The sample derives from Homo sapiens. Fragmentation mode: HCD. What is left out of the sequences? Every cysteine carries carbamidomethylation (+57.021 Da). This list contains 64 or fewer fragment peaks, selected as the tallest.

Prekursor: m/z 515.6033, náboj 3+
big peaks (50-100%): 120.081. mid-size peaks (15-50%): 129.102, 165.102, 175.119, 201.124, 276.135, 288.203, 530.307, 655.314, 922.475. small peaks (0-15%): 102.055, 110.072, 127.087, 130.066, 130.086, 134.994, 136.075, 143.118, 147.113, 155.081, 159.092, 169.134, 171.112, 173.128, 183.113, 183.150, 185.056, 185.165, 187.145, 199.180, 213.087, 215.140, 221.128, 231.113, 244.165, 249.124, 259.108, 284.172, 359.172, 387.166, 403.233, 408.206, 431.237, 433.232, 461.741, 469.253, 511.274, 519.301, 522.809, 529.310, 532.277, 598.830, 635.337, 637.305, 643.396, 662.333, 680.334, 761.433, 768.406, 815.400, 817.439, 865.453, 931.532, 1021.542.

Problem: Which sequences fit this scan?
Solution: FQFTVGPLGEGGAHK
Estimated confidence: very strong

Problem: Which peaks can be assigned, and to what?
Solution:
102.055	imm(E)
110.072	imm(H)
120.081	imm(F)
127.087	int. GP-CO
129.102	y1-H2O
130.086	y1-NH3
143.118	int. LG-CO
147.113	y1
155.081	int. GP
171.112	int. LG
173.128	int. TV-CO
183.113	int. TV-H2O
201.124	int. TV
221.128	int. FT-CO
231.113	int. FT-H2O
249.124	int. FT
259.108	b2-NH3
276.135	b2
284.172	y2
433.232	y9²⁺
461.741	y10²⁺
469.253	y5
511.274	y11²⁺
635.337	y13²⁺
637.305	y7-H2O
655.314	y7
662.333	b6-H2O
680.334	b6
768.406	y8
865.453	y9
922.475	y10
1021.542	y11